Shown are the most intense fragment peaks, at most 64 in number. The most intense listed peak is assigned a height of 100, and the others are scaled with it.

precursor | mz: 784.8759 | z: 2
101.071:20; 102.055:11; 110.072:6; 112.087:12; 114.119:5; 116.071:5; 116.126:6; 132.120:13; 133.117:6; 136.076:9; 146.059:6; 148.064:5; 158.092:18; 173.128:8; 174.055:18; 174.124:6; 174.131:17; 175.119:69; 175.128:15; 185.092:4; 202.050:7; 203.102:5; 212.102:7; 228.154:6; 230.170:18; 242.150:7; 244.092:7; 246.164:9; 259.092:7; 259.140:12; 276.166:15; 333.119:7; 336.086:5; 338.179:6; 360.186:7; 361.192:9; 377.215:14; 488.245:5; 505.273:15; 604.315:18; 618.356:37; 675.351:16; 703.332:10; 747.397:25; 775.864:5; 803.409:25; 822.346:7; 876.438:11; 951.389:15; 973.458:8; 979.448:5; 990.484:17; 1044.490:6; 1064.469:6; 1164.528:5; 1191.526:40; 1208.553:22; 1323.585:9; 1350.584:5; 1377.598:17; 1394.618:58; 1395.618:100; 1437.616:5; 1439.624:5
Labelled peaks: 101.07 -> Q immonium; 102.06 -> E immonium; 112.09 -> R-NH3 immonium; 158.09 -> y1-NH3; 175.12 -> y1; 230.17 -> cleaved tag; 488.25 -> b2-NH3; 505.27 -> b2; 618.36 -> b3; 747.40 -> b4; 775.86 -> prec-H2O++; 822.35 -> y7; 876.44 -> b5; 951.39 -> y8; 1064.47 -> y9; 1377.60 -> b10-NH3; 1394.62 -> b10
Proposed sequence: (+229.16)-M(+15.99)QLEEQSSESR
Confidence: fairly confident, 95%
Runners-up: none
PTMs: a TMT 6/10/11-plex tag on the N-terminus and oxidation on M1
Chemical formula: C59[13C]4H106N17[15N]O26S
Calculated monoisotopic mass: 1567.7351 Da
Share of listed intensity explained: 39%
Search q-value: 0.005
Protein: Transcription factor E2F8 (E2F8, A0AVK6)
Species: Homo sapiens
Observed mass: 1567.737 Da
Residues whose order the peaks leave open: M1-Q2, Q6-S10

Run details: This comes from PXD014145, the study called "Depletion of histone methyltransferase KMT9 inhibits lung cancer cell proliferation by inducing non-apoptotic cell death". Sampled organism(s): Homo sapiens. Conditions of this sample: strain: A549; material: cells; time: 3 days after transfection; medium: DMEM with 10% fetal calf serum; mixed conditions: siControl and siKMT9alpha knock-down, 4 replicates each. The proteins had been digested by trypsin. Instrument used: Q Exactive. Fragmentation used: HCD.